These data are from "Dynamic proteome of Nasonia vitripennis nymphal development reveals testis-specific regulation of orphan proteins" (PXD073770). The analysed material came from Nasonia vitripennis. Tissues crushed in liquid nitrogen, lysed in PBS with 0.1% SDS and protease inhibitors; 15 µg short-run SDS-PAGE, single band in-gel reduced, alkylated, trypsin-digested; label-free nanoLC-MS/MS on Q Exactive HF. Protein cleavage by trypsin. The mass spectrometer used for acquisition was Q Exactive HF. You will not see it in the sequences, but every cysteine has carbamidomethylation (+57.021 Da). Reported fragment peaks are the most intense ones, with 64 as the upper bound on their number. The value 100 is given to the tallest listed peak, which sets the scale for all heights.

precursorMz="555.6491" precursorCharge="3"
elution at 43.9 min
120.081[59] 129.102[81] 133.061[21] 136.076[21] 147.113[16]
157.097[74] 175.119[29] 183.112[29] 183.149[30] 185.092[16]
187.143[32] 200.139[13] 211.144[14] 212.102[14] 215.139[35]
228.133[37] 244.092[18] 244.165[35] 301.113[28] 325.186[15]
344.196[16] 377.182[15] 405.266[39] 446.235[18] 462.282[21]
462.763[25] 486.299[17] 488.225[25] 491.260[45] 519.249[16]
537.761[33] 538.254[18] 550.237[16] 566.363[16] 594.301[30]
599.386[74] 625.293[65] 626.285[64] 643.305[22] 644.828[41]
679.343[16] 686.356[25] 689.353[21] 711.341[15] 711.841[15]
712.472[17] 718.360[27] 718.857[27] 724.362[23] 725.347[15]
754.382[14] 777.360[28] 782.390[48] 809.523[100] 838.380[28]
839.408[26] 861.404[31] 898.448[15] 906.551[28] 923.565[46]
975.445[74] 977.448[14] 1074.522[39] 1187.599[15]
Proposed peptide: QTLDNAVNPILNKPK
Certainty: 99%
Modified residues: none; Elemental formula: C73H125N21O23; Calculated mass: 1663.9257 Da; Precursor mass error: -0.1 ppm; Backbone bonds with an ion: 8 of 14; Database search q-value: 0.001; Observed mass: 1663.925 Da; Order not shown by the fragments: Q1-A6, N12-K13
Fragment matches: 129.102 y1-18, 147.113 y1, 212.102 b2-18, 244.165 y2, 301.113 int(DNA), 325.186 b3-18, 405.266 y7^2, 462.282 y8^2, 486.299 y4, 566.363 int(PILNK), 599.386 y5, 625.293 b6-18, 643.305 b6, 712.472 y6, 724.362 b7-18, 725.347 b7-17, 809.523 y7, 923.565 y8